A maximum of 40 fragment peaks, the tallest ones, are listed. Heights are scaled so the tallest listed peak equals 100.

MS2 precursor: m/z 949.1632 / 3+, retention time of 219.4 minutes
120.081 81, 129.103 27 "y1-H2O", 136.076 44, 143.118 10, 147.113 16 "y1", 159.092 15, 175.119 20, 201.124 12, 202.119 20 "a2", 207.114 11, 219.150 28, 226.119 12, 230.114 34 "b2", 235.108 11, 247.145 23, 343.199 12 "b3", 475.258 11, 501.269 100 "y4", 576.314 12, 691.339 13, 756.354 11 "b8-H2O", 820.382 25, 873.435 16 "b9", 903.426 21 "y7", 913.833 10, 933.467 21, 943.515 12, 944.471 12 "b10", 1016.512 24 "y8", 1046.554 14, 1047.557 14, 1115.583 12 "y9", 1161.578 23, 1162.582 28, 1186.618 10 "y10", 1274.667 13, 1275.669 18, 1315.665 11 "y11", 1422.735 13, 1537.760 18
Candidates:
* (+57.02)-TALTDASGVASLLTTAEAVIC(+57.02)EIPQEK (0.35)

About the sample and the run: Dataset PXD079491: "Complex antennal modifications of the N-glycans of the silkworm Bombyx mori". The sample was sourced from Bombyx mori. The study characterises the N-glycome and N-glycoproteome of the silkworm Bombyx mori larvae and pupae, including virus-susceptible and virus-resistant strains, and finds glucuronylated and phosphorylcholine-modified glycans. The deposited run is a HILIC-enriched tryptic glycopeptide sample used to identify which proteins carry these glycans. Sample details: extract: HILIC glycopeptide enrichment, trypsin in-solution digest. Proteolysis: trypsin. The mass spectrometer used was Q Exactive HF, with HCD as the fragmentation method.